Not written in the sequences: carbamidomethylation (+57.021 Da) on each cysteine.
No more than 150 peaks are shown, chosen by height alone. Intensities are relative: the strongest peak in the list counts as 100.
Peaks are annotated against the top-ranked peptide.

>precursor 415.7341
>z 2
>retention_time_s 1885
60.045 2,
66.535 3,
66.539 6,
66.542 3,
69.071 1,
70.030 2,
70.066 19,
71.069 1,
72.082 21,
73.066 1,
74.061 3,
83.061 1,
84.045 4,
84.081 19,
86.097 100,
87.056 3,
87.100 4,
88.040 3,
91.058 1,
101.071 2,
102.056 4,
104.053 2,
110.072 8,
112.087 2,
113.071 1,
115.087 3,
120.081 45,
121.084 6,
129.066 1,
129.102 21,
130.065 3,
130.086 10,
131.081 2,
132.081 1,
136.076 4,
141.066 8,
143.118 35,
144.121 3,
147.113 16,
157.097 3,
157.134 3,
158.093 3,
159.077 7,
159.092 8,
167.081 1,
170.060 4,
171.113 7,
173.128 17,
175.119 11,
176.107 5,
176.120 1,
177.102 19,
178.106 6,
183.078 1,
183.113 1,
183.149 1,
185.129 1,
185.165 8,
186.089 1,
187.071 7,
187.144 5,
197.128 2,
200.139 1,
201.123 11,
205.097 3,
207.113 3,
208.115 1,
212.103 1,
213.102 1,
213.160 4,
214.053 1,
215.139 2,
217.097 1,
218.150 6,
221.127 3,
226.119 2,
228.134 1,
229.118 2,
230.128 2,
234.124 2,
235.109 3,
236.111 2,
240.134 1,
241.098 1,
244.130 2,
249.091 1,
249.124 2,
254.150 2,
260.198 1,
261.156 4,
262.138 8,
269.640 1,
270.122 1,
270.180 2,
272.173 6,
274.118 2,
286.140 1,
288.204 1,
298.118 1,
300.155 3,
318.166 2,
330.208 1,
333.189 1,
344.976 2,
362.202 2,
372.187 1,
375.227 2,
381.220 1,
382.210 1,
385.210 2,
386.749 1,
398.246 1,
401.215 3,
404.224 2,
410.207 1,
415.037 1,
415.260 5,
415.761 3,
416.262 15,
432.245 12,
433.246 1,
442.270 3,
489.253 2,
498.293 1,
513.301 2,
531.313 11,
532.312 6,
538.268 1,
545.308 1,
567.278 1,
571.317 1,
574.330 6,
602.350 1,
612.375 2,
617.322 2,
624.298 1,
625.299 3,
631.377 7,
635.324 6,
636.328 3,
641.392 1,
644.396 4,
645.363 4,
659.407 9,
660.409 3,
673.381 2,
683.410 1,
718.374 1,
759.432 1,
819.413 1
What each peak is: [(72.08, "imm. V"), (84.08, "imm. K-17"), (86.10, "imm. L/I"), (87.10, "imm. L/I M+1"), (88.04, "imm. D"), (129.10, "y1-18"), (130.09, "y1-17"), (147.11, "y1"), (159.08, "a2"), (187.07, "b2"), (244.13, "y2-18"), (262.14, "y2"), (270.18, "internal IVG"), (286.14, "internal GLD"), (300.16, "b3"), (375.23, "y3"), (385.21, "internal DIVG"), (432.25, "y4"), (433.25, "y4 M+1"), (513.30, "y5-18"), (531.31, "y5"), (532.31, "y5 M+1"), (644.40, "y6"), (759.43, "y7")]
ID: ADIVGLDK (prob. 0.99)
Share of listed intensity explained: 37%
Cleavages seen: 7 of 7
Organism: Myxococcus xanthus
Measured neutral mass: 829.454 Da

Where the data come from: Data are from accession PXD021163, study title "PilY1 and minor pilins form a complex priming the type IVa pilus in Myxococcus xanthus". Material from Myxococcus xanthus DK 1622 was analysed. The sample: strain: DK1622 derivative. The peptides come from proteins digested with trypsin. The mass spectrometer was Q Exactive.